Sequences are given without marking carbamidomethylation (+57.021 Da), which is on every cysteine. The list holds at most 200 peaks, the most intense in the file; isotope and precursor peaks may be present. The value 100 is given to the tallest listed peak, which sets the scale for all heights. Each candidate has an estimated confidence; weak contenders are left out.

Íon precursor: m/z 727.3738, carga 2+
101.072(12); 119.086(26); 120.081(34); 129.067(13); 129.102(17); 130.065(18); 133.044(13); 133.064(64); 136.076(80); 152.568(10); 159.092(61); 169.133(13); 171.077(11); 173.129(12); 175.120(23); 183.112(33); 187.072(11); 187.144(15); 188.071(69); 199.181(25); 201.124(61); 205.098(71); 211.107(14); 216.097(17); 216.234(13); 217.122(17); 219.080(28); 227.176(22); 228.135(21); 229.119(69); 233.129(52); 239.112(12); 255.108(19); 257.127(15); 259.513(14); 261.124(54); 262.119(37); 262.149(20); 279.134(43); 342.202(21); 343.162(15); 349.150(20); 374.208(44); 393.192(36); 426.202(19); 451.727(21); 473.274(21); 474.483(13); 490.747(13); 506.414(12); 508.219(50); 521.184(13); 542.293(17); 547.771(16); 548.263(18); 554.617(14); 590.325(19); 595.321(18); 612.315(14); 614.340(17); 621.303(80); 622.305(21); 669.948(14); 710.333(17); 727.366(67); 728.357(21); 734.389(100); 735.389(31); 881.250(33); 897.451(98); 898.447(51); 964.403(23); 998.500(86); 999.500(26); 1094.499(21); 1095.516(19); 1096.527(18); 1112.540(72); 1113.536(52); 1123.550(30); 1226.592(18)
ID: IDLNTYIIDMSR (0.99)
Modified residues: none; Formula: C63H104N16O21S; Error: +3.3 ppm; Backbone bonds with an ion: 10 of 11; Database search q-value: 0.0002; Protein match: Importin subunit beta-2 (KAP104, P38217); Species: Saccharomyces cerevisiae; Measured neutral mass: 1452.733 Da
Peak labels: 136.08 [immonium Y], 175.12 [y1], 201.12 [a2], 211.11 [b2-H2O], 229.12 [b2], 262.15 [y2], 342.20 [b3], 343.16 [internal DLN], 393.19 [y3], 490.75 [y8-H2O^2], 508.22 [y4], 547.77 [y9-H2O^2], 548.26 [y9-NH3^2], 621.30 [y5], 622.31 [y5 isotope], 734.39 [y6], 735.39 [y6 isotope], 897.45 [y7], 898.45 [y7 isotope], 998.50 [y8], 999.50 [y8 isotope], 1095.52 [y9-NH3], 1096.53 [y9-NH3 isotope], 1112.54 [y9], 1113.54 [y9 isotope]

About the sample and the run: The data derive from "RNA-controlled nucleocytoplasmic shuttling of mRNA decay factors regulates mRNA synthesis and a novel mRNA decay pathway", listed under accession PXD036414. Organism of origin: Saccharomyces cerevisiae. The study asks how nucleocytoplasmic shuttling of the yeast mRNA decay factor Xrn1, imported by the karyopherin Kap120 through two nuclear localization sequences, controls mRNA synthesis and decay. Proteomics runs profile the interactome of FLAG-tagged Xrn1 purified from yeast. Peptides were generated by digestion with trypsin. Fragment spectra were generated by HCD and measured on Q Exactive.